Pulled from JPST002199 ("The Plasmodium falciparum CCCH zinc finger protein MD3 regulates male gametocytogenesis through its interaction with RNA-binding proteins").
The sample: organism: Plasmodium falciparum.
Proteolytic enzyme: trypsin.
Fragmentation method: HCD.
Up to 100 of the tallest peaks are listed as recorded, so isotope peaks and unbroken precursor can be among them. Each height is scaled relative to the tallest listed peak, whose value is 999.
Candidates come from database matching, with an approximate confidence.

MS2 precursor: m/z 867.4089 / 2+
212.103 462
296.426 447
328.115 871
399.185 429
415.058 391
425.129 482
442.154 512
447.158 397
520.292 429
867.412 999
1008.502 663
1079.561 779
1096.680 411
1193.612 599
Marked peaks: [(212.103, "b2"), (328.115, "internal PDD"), (425.129, "b4-NH3"), (442.154, "b4"), (520.292, "y4"), (867.412, "parent(2+)"), (1008.502, "y8"), (1079.561, "y9"), (1193.612, "y10")]
Sequences that fit:
1. NPDDVNANFLNEMIK [strong]
Theoretical neutral mass: 1732.8090 Da; Share of listed intensity explained: 74%; Order not fixed by the main ion series: N1-P2, N8-N11, E12-K15